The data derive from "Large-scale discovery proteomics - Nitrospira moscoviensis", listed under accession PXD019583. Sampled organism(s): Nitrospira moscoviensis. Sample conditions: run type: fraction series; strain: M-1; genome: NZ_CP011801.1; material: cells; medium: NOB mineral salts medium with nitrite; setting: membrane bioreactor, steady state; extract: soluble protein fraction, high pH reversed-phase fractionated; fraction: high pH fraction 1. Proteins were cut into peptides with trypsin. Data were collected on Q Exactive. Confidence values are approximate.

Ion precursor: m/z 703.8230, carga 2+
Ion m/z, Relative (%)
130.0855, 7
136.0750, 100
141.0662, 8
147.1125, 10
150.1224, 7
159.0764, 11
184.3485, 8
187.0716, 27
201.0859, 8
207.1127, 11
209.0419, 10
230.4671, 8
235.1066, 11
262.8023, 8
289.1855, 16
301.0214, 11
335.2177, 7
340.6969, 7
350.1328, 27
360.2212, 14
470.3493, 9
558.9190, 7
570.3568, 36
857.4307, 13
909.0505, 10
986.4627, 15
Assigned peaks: 147.11 y1 +K, 289.19 y3 +AA, 360.22 y4 +A, 570.36 y6 +PL, 857.43 y9 +GDD, 986.46 y10 +E, 187.07 b2 +GE, 350.13 b3 +Y, 130.09 y1-NH3, 159.08 a2, 201.09 internal-AE, 207.11 internal-YA-CO, 235.11 internal-YA, 136.08 imm Y
Possible peptides:
#1 GEYAEGDDPLAAAK (prob. 99%)
Chemical formula: C60H91N15O24; Theoretical neutral mass: 1405.6361 Da; Error: -3.3 ppm; Explained intensity: 75%; Protein: Phosphohydrolase (NITMOv2_2011, A0A0K2GBV8); Neutral mass: 1405.631 Da